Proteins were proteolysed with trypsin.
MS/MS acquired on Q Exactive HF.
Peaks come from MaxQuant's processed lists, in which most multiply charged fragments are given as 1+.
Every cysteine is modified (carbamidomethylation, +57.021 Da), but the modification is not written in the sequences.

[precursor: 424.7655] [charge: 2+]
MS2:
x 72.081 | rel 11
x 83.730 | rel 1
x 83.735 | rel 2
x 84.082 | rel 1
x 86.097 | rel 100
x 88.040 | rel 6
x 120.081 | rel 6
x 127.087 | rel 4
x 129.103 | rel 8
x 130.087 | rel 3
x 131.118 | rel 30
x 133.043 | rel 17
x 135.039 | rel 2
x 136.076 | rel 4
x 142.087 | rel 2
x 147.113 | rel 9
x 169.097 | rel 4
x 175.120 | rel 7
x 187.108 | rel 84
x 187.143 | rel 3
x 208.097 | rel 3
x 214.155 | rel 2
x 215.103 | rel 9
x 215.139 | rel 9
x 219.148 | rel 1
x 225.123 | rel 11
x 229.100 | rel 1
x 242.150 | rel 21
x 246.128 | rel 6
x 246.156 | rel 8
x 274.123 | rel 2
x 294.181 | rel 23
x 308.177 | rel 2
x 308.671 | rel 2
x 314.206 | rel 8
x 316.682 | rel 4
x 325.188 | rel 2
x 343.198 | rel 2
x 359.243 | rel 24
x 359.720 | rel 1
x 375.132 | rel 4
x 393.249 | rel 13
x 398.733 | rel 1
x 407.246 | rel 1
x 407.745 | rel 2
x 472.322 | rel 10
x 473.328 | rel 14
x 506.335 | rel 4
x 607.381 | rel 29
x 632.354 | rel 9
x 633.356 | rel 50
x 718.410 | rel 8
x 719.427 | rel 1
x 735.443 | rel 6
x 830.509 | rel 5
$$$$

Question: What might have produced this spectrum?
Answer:
#1 LQTIVFK (secure)

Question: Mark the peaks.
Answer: 72.081 imm V; 84.082 imm K-NH3; 86.097 imm L/I; 120.081 imm F; 129.103 y1-H2O; 130.087 y1-NH3; 147.113 y1; 187.143 int. TI-CO; 214.155 a2; 215.139 int. TI; 225.123 b2-NH3; 242.150 b2; 294.181 y2; 314.206 int. TIV; 325.188 b3-H2O; 343.198 b3; 393.249 y3; 506.335 y4; 607.381 y5; 718.410 y6-NH3; 735.443 y6

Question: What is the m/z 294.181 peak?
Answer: For m/z 294.181, the assignment is y2: the last 2 residues (FK), charge 1+.

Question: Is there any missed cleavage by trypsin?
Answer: No, none.